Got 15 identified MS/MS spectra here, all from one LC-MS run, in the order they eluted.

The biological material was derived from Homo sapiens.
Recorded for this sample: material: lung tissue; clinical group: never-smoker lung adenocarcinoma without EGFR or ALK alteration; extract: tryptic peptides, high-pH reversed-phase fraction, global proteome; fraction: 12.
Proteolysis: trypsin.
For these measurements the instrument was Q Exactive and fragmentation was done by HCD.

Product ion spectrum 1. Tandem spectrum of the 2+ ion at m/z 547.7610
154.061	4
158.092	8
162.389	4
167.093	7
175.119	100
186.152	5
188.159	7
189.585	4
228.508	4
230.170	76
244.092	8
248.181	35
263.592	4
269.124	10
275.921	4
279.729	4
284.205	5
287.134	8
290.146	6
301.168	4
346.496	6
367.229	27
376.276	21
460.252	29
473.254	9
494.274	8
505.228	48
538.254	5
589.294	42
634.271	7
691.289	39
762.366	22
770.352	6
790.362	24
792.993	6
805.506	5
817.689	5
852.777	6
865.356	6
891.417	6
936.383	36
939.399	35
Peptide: [TMT6plex]-C[Carbamidomethyl]DEGVER picked at isotope +1
Est. probability: 0.98
Theoretical neutral mass: 1092.5073 Da
Neutral mass: 1093.507 Da (M+1 peak)
Matched peaks: {"y1-NH3": 158.09, "y1": 175.12, "tag ion": 230.17, "y2-NH3": 287.13, "y4": 460.25, "b2": 505.23, "parent-H2O++": 538.25, "y5": 589.29, "b3": 634.27, "b4": 691.29, "a5": 762.37, "b5": 790.36}

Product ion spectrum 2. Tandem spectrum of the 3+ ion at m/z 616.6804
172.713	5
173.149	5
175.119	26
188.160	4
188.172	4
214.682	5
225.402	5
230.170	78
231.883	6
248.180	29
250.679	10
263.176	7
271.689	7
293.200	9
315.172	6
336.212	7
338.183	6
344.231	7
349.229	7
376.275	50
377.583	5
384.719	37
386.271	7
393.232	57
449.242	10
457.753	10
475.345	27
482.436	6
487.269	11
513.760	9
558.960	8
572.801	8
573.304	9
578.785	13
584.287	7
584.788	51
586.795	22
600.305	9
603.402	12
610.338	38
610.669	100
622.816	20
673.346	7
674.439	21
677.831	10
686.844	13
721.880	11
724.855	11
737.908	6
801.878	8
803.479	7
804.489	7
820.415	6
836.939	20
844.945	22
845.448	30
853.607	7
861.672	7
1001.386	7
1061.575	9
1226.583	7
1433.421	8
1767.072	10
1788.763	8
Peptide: [TMT6plex]-RRQDEEEAQVK[TMT6plex] picked at isotope +2
Est. probability: 0.99
Theoretical neutral mass: 1845.0110 Da
Neutral mass: 1847.019 Da (M+2 peak)
Matched peaks: {"tag ion": 230.17, "b2-NH3++": 263.18, "b2++": 271.69, "y1": 376.28, "b4-NH3++": 384.72, "b1": 386.27, "b4++": 393.23, "b5-NH3++": 449.24, "b5++": 457.75, "y2": 475.35, "b6-NH3++": 513.76, "b7++": 586.80, "y3": 603.40, "parent-NH3+++": 610.34, "parent-NH3+++ 13C": 610.67, "y4": 674.44, "b9-NH3++": 677.83, "y10-H2O++": 721.88, "y5": 803.48, "y5 13C": 804.49, "y7": 1061.58}

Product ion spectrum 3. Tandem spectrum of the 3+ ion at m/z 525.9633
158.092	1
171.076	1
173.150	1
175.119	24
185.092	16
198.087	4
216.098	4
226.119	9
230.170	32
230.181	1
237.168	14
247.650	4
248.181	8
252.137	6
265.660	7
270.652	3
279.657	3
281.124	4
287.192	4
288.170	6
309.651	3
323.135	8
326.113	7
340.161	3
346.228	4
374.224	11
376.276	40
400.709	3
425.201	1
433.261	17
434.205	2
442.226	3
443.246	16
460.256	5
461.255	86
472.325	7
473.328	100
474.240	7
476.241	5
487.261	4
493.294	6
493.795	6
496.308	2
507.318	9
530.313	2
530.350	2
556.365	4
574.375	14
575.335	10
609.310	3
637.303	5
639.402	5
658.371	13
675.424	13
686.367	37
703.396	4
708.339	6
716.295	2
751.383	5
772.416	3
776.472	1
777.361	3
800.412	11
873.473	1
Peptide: [TMT6plex]-GSSPQNTTTPK[TMT6plex]
Est. probability: 0.99
Theoretical neutral mass: 1574.8670 Da
Precursor mass error: +0.7 ppm
Neutral mass: 1574.868 Da
Matched peaks: {"int SP": 185.09, "int NT-H2O": 198.09, "int NT": 216.10, "int PQ": 226.12, "tag ion": 230.17, "y2++": 237.17, "b1": 287.19, "int PQN": 340.16, "a2": 346.23, "b2": 374.22, "y1": 376.28, "a3": 433.26, "b3-H2O": 443.25, "b3": 461.26, "y2": 473.33, "y3-H2O": 556.37, "y3": 574.38, "a5": 658.37, "y4": 675.42, "b5": 686.37, "a6": 772.42, "y5": 776.47, "b6": 800.41}

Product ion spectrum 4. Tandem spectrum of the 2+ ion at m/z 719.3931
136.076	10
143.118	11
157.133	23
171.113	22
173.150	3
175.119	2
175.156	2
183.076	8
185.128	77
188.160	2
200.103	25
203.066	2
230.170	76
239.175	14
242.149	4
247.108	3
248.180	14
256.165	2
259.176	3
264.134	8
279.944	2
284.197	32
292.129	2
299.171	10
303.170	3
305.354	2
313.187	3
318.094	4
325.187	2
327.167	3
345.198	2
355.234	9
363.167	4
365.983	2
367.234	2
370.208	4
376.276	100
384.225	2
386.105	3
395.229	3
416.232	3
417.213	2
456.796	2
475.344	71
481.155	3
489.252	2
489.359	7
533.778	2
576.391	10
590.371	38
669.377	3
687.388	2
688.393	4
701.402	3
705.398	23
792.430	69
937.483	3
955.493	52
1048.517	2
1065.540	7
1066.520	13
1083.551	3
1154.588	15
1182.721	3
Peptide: IAVAQYSDDVK[TMT6plex]
Est. probability: 0.99
Theoretical neutral mass: 1436.7714 Da
Precursor mass error: +0.2 ppm
Neutral mass: 1436.772 Da
Matched peaks: {"immonium Y": 136.08, "int AV-CO": 143.12, "a2": 157.13, "int AV": 171.11, "b2": 185.13, "int AQ": 200.10, "int SD": 203.07, "tag ion": 230.17, "int AVA": 242.15, "int QY-CO": 264.13, "b3": 284.20, "int QY": 292.13, "int VAQ": 299.17, "int SDD": 318.09, "b4": 355.23, "int AQY": 363.17, "int AVAQ": 370.21, "y1": 376.28, "y2": 475.34, "int YSDD": 481.16, "y3": 590.37, "y4-H2O": 687.39, "y4": 705.40, "y5": 792.43, "y6-H2O": 937.48, "y6": 955.49, "y7-H2O": 1065.54, "y7-NH3": 1066.52, "y7": 1083.55, "y8": 1154.59}

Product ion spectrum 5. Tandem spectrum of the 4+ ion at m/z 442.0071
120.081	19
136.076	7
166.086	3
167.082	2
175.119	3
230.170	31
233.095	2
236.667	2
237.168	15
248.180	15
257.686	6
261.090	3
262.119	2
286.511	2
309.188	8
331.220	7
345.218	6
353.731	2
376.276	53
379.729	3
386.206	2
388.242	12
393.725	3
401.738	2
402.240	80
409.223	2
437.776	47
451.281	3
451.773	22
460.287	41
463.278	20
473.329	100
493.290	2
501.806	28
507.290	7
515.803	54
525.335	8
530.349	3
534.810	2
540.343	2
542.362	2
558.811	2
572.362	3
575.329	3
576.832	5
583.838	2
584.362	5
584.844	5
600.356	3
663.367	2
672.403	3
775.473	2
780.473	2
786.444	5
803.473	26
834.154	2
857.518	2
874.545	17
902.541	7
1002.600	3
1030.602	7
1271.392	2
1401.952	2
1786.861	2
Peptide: [TMT6plex]-RGVFNVQMEPK[TMT6plex] picked at isotope +2
Est. probability: 0.99
Theoretical neutral mass: 1761.9966 Da
Neutral mass: 1763.999 Da (M+2 peak)
Matched peaks: {"immonium F": 120.08, "tag ion": 230.17, "int ME-CO": 233.10, "y2++": 237.17, "int ME": 261.09, "int FN": 262.12, "b4++": 345.22, "y1": 376.28, "b5-NH3++": 393.73, "b5++": 402.24, "b6++": 451.77, "y2": 473.33, "b7-NH3++": 507.29, "b7++": 515.80, "b3-NH3": 525.34, "b3": 542.36, "y3-H2O": 584.36, "b4-NH3": 672.40, "a5": 775.47, "b5-NH3": 786.44, "b5": 803.47, "a6": 874.55, "b6": 902.54, "a7": 1002.60, "b7": 1030.60}

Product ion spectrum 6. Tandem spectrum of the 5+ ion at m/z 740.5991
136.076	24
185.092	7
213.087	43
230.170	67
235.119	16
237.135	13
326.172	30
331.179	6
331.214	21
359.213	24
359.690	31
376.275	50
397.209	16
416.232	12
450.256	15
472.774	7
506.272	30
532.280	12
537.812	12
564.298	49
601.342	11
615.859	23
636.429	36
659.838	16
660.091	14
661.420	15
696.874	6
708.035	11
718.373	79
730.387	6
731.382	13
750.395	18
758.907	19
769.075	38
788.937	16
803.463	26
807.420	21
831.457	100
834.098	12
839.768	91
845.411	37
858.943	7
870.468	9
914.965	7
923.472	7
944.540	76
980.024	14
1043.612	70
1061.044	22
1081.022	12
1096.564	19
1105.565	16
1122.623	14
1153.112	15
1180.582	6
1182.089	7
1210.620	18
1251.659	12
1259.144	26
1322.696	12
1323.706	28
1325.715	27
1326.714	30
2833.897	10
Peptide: [TMT6plex]-GYNPGLLVHPDLAYLQAEGGGDRQLGDREK[TMT6plex] picked at isotope +2
Est. probability: 0.99
Theoretical neutral mass: 3695.9426 Da
Neutral mass: 3697.959 Da (M+2 peak)
Matched peaks: {"immonium Y": 136.08, "int PD-CO": 185.09, "int PD": 213.09, "tag ion": 230.17, "int HP": 235.12, "int VH": 237.14, "int PDL": 326.17, "y3++": 331.21, "y1": 376.28, "int PDLA": 397.21, "b2": 450.26, "y12+++": 506.27, "y7++": 537.81, "b3": 564.30, "y8++": 615.86, "y3": 661.42, "b11++": 696.87, "b5": 718.37, "y11++": 730.39, "y18+++": 731.38, "y12-NH3++": 750.40, "y12++": 758.91, "y19+++": 769.08, "b13++": 788.94, "a6": 803.46, "y20+++": 807.42, "b6": 831.46, "y21+++": 839.77, "y14++": 858.94, "b14++": 870.47, "b7": 944.54, "b8": 1043.61, "y17++": 1061.04, "y18++": 1096.56, "y19++": 1153.11, "y20++": 1210.62, "y21++": 1259.14}

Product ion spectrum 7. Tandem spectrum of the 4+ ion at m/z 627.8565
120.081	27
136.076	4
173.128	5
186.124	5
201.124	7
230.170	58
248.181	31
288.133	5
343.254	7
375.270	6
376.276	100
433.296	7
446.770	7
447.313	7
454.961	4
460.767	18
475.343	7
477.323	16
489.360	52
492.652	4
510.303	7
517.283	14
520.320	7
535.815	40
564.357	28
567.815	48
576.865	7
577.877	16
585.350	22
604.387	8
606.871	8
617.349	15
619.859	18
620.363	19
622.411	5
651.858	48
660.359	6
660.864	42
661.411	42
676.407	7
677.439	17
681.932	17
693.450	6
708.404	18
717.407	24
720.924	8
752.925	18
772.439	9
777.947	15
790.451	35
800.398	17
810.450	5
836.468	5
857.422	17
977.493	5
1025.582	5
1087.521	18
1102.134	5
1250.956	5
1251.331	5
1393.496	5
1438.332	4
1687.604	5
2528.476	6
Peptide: [TMT6plex]-M[Oxidation]K[TMT6plex]GEVDVSLANVEGDLK[TMT6plex] picked at isotope +1
Est. probability: 0.98
Theoretical neutral mass: 2506.3921 Da
Neutral mass: 2507.397 Da (M+1 peak)
Matched peaks: {"int SL-CO": 173.13, "int SL": 201.12, "tag ion": 230.17, "y1": 376.28, "b4++": 460.77, "y2": 489.36, "b5++": 510.30, "b6++": 567.82, "y3": 604.39, "b7++": 617.35, "b8-H2O++": 651.86, "b8++": 660.86, "y4": 661.41, "b9-H2O++": 708.40, "b9++": 717.41, "b10++": 752.93, "y5-H2O": 772.44, "y5": 790.45, "parent+++": 836.47}

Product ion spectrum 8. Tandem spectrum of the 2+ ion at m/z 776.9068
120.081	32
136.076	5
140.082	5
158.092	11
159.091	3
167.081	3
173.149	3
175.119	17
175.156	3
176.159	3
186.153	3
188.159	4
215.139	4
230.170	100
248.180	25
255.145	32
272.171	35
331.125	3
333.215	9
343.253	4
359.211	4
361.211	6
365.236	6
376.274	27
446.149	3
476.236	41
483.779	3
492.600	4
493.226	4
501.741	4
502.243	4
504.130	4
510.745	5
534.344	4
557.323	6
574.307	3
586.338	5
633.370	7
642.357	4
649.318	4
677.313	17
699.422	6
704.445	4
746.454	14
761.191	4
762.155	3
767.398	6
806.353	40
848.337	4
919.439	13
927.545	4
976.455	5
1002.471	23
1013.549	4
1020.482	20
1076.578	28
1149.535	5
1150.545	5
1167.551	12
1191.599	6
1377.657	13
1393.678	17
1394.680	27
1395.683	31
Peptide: [TMT6plex]-MDSNELTFIPR picked at isotope +1
Est. probability: 0.99
Theoretical neutral mass: 1550.7966 Da
Neutral mass: 1551.799 Da (M+1 peak)
Matched peaks: {"immonium F": 120.08, "y1-NH3": 158.09, "y1": 175.12, "int LT": 215.14, "tag ion": 230.17, "y2-NH3": 255.15, "y2": 272.17, "int SNE": 331.13, "a1": 333.22, "b1": 361.21, "int DSNE": 446.15, "b2": 476.24, "y5": 633.37, "a4": 649.32, "b4": 677.31, "y6": 746.45, "parent-H2O++": 767.40, "b5": 806.35, "b6": 919.44, "b7-H2O": 1002.47, "b7": 1020.48, "y9": 1076.58, "b8-H2O": 1149.54, "b8-H2O 13C": 1150.55, "b8": 1167.55, "y10": 1191.60}

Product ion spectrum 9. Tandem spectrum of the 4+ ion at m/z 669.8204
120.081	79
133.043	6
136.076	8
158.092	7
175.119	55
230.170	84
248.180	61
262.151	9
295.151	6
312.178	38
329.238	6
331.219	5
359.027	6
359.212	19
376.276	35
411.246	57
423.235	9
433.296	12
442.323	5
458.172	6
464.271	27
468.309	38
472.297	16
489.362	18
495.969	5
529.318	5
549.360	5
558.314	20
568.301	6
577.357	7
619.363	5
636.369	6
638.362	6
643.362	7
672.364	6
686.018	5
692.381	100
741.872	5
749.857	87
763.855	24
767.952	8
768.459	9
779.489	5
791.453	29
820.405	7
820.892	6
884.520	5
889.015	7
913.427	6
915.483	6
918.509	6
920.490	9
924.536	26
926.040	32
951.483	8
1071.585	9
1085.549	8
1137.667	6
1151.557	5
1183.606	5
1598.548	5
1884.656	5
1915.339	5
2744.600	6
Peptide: [TMT6plex]-FSLDVC[Carbamidomethyl]EAM[Oxidation]EYLEGNNFVHR picked at isotope +1
Est. probability: 0.90
Theoretical neutral mass: 2674.2359 Da
Neutral mass: 2675.252 Da (M+1 peak)
Matched peaks: {"immonium F": 120.08, "immonium C(cam)": 133.04, "immonium Y": 136.08, "y1-NH3": 158.09, "y1": 175.12, "tag ion": 230.17, "y2-NH3": 295.15, "y2": 312.18, "y3": 411.25, "b2": 464.27, "a3": 549.36, "y4": 558.31, "b3": 577.36, "y5": 672.36, "b4": 692.38, "b5": 791.45, "b6": 951.48, "y9": 1085.55, "b8": 1151.56}

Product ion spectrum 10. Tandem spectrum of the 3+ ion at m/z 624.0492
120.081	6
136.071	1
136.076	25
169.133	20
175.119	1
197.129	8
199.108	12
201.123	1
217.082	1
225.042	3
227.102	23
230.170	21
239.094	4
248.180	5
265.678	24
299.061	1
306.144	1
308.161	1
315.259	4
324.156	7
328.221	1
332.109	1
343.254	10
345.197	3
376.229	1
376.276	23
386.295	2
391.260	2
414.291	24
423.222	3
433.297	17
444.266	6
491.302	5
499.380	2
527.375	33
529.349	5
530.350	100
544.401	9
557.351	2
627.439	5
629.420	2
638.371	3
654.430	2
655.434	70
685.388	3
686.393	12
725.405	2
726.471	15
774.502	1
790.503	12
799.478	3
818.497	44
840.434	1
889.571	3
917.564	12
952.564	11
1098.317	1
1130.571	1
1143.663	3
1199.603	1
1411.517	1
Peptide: [TMT6plex]-LALQYVPEPVPGK[TMT6plex] picked at isotope +1
Est. probability: 0.99
Theoretical neutral mass: 1868.1177 Da
Neutral mass: 1869.126 Da (M+1 peak)
Matched peaks: {"immonium Y": 136.08, "int VP-CO": 169.13, "int VP": 197.13, "int PE-CO": 199.11, "int PE": 227.10, "tag ion": 230.17, "y3++": 265.68, "int PEP-H2O": 306.14, "a1": 315.26, "int PEP": 324.16, "b1": 343.25, "y1": 376.28, "a2": 386.30, "b2": 414.29, "int VPEP": 423.22, "y2": 433.30, "a3": 499.38, "b3": 527.38, "y3": 530.35, "a4": 627.44, "y4": 629.42, "b4": 655.43, "y5": 726.47, "a5": 790.50, "b5": 818.50, "a6": 889.57, "b6": 917.56, "y7": 952.56, "b8": 1143.66}

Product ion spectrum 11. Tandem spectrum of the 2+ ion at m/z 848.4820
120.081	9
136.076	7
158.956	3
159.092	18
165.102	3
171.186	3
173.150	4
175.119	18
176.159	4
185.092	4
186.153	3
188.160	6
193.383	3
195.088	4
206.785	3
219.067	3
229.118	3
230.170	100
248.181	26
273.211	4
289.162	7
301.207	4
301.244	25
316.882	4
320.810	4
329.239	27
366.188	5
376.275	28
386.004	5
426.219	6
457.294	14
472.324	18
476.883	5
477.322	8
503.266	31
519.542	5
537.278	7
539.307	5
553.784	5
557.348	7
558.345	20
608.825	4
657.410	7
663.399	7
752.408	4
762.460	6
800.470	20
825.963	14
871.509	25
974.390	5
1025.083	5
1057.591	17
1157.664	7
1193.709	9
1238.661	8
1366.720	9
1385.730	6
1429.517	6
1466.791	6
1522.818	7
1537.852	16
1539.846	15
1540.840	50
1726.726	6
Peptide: [TMT6plex]-VQTLEAWVIHGGR picked at isotope +1
Est. probability: 0.99
Theoretical neutral mass: 1693.9467 Da
Neutral mass: 1694.949 Da (M+1 peak)
Matched peaks: {"immonium W": 159.09, "y1": 175.12, "tag ion": 230.17, "y3": 289.16, "a1": 301.24, "b1": 329.24, "y4": 426.22, "b2": 457.29, "y5": 539.31, "b3": 558.35, "b12-NH3++": 752.41, "b5": 800.47, "b6": 871.51, "b7": 1057.59, "y11": 1238.66, "y12": 1366.72}

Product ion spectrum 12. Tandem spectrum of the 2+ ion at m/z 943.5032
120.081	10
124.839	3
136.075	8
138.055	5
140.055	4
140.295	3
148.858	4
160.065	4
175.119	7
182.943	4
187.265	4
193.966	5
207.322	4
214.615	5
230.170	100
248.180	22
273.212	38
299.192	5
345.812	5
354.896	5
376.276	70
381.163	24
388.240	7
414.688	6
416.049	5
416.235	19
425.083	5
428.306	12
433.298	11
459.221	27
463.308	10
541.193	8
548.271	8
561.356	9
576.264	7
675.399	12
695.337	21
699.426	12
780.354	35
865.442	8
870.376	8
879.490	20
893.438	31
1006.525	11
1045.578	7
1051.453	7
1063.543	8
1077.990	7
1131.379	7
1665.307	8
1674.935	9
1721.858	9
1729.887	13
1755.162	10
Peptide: [TMT6plex]-GEC[Carbamidomethyl]FGLLGFNGAGK[TMT6plex] picked at isotope +1
Est. probability: 0.99
Theoretical neutral mass: 1883.9969 Da
Neutral mass: 1884.992 Da (M+1 peak)
Matched peaks: {"immonium F": 120.08, "tag ion": 230.17, "y1": 376.28, "a2": 388.24, "b2": 416.24, "y2": 433.30, "a3": 548.27, "y4": 561.36, "b3": 576.26, "y5": 675.40, "b5": 780.35, "a6": 865.44, "y7": 879.49, "b6": 893.44, "b7": 1006.53, "b8": 1063.54}

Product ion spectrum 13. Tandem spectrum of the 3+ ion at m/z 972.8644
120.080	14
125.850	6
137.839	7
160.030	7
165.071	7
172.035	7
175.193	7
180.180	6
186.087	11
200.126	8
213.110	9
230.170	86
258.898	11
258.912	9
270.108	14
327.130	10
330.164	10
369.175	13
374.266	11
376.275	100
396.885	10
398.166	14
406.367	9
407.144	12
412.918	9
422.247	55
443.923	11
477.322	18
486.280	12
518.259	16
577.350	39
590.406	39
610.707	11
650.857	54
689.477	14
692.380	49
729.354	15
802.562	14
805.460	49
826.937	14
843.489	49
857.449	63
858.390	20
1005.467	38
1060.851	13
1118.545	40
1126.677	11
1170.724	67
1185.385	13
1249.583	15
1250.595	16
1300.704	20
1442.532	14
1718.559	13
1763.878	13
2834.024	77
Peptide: [TMT6plex]-RQTLDQLSEIGQDVGQLLDNSK[TMT6plex] picked at isotope +1
Est. probability: 0.85
Theoretical neutral mass: 2914.5766 Da
Neutral mass: 2915.571 Da (M+1 peak)
Matched peaks: {"tag ion": 230.17, "int TLD": 330.16, "y1": 376.28, "b5++": 422.25, "b6++": 486.28, "y3": 577.35, "b9++": 650.86, "y4": 692.38, "y5": 805.46, "b5": 843.49, "b13++": 857.45, "b9": 1300.70}

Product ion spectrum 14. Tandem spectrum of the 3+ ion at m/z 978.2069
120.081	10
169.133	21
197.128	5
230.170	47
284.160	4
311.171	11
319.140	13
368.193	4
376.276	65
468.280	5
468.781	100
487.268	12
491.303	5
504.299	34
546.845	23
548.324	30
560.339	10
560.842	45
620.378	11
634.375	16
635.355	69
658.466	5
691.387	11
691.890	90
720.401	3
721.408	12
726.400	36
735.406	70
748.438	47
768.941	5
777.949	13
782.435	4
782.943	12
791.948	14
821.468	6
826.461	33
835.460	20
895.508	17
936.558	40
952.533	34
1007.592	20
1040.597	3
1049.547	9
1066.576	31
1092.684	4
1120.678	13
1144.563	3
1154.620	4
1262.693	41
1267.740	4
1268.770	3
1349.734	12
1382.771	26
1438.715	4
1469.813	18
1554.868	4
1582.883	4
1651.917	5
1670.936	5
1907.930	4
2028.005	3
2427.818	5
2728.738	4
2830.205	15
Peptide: [TMT6plex]-AK[TMT6plex]YDAIFDSLSPVNGFLSGDK[TMT6plex] picked at isotope +1
Est. probability: 0.99
Theoretical neutral mass: 2930.5998 Da
Neutral mass: 2931.599 Da (M+1 peak)
Matched peaks: {"immonium F": 120.08, "int PV-CO": 169.13, "int PV": 197.13, "tag ion": 230.17, "int SPV": 284.16, "int PVN": 311.17, "int NGF": 319.14, "int PVNG": 368.19, "y1": 376.28, "b4++": 468.78, "y2": 491.30, "b5++": 504.30, "y3": 548.32, "b6++": 560.84, "b7++": 634.38, "y4": 635.36, "b2": 658.47, "b8++": 691.89, "b9-H2O++": 726.40, "b9++": 735.41, "y5": 748.44, "b10-H2O++": 782.94, "b10++": 791.95, "b11-H2O++": 826.46, "b11++": 835.46, "y6": 895.51, "b4": 936.56, "y7": 952.53, "b5": 1007.59, "y8-NH3": 1049.55, "y8": 1066.58, "a6": 1092.68, "b6": 1120.68, "y10": 1262.69, "b7": 1267.74, "y11": 1349.73, "b8": 1382.77, "b9": 1469.81, "b10": 1582.88, "b11-H2O": 1651.92}

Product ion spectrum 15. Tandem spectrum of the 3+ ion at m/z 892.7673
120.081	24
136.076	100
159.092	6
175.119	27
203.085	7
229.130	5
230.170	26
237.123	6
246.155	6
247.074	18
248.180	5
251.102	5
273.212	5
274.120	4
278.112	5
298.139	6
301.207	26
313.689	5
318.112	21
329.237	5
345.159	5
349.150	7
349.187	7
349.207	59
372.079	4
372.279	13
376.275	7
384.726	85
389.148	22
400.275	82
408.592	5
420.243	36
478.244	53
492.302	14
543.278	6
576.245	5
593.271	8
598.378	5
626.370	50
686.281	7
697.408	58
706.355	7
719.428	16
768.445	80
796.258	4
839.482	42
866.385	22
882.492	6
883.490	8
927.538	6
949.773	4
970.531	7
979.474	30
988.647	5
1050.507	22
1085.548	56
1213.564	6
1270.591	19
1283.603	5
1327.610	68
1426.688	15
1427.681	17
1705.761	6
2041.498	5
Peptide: [TMT6plex]-AVPEAAAMDYVGGYALC[Carbamidomethyl]LDMTAR picked at isotope +2
Est. probability: 0.99
Theoretical neutral mass: 2673.2804 Da
Neutral mass: 2675.280 Da (M+2 peak)
Matched peaks: {"immonium Y": 136.08, "y1": 175.12, "int AM": 203.09, "y2-NH3": 229.13, "tag ion": 230.17, "y2": 246.16, "int MD": 247.07, "a1": 273.21, "int LC[Carbamidomethyl]": 274.12, "int GGY": 278.11, "int PEA": 298.14, "b1": 301.21, "int AMD": 318.11, "int ALC[Carbamidomethyl]": 345.16, "int GGYA": 349.15, "a2": 372.28, "int C[Carbamidomethyl]LD": 389.15, "b2": 400.28, "y4": 478.24, "y5-NH3": 576.25, "y5": 593.27, "a4": 598.38, "b4": 626.37, "b5": 697.41, "y6": 706.36, "b6": 768.45, "b7": 839.48, "y7": 866.39, "b8": 970.53, "y8": 979.47, "y9": 1050.51, "b9": 1085.55, "y10": 1213.56, "y11": 1270.59, "y12": 1327.61, "y13": 1426.69, "y13 13C": 1427.68}